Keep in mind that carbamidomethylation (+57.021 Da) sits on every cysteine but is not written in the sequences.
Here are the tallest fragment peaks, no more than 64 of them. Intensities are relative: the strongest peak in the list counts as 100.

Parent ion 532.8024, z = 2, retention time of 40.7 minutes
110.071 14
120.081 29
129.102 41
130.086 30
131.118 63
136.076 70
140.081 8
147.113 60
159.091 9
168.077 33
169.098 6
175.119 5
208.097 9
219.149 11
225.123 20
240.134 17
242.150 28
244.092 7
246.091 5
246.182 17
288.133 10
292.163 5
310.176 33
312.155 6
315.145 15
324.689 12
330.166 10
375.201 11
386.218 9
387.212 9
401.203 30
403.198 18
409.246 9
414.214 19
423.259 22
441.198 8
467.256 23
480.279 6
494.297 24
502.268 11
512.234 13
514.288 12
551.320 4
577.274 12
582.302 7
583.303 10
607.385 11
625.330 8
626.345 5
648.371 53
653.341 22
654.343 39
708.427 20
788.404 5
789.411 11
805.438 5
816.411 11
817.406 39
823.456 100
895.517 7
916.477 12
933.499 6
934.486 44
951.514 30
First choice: ALTDLQYIK
Assignment confidence: 70%
Labelled peaks: imm Y 136.076; y1+ 147.113; y1-H2O+ 129.102; b4+ 401.203; y1-NH3+ 130.086; y3+ 423.259; b5+ 514.288; y4+ 551.320

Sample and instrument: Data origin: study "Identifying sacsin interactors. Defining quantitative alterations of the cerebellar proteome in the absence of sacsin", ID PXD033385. The study's record names Homo sapiens and Mus musculus. Experimental condition: strain: C57BL/6; material: cerebellum; genotype: wild type; extract: whole tissue lysate (8 M urea); method: Orbitrap Exploris 480. Enzyme used for proteolysis: trypsin. Spectra were acquired by HCD fragmentation.